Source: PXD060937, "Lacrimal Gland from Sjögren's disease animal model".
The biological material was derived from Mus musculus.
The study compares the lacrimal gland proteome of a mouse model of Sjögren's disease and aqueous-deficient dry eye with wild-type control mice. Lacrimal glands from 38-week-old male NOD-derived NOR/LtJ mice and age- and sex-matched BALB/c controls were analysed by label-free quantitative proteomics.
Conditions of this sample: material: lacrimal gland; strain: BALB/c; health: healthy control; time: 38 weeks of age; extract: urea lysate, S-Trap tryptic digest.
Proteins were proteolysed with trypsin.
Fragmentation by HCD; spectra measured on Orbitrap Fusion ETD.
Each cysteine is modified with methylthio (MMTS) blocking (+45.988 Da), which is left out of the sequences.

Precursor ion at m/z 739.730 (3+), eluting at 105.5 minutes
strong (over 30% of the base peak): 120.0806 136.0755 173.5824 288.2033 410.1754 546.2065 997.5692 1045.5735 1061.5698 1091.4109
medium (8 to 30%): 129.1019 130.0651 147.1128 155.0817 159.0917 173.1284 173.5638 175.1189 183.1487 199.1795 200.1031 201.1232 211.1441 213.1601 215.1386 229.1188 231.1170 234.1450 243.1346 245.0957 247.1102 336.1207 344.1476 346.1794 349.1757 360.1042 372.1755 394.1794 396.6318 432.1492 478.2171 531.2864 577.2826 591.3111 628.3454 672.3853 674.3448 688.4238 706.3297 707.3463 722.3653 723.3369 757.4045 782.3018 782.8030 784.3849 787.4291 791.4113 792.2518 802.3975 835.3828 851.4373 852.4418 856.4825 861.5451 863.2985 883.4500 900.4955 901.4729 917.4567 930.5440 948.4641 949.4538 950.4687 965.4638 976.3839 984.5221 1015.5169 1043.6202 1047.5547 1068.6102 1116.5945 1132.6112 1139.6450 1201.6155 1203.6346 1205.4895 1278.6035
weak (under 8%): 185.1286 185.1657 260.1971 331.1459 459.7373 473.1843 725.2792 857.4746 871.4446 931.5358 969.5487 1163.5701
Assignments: 175.1189 -> y1 | 288.2033 -> y2 | 591.3111 -> y5 | 851.4373 -> y7 | 1061.5698 -> y9 | 531.2864 -> y9++ | 1132.6112 -> y10 | 1203.6346 -> y11 | 200.1031 -> b2 | 331.1459 -> b3 | 802.3975 -> b7 | 901.4729 -> b8 | 674.3448 -> y6-CH4SO | 787.4291 -> y7-CH4SO | 997.5692 -> y9-CH4SO | 1068.6102 -> y10-CH4SO | 1139.6450 -> y11-CH4SO | 784.3849 -> b7-H2O | 883.4500 -> b8-H2O | 159.0917 -> immonium W | 852.4418 -> y7 iso1
Possible identities: {"AQMALWTVLAAPLLM(ox)STDLR": "99%"}
Explained intensity: 25%
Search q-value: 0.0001
Measured neutral mass: 2216.168 Da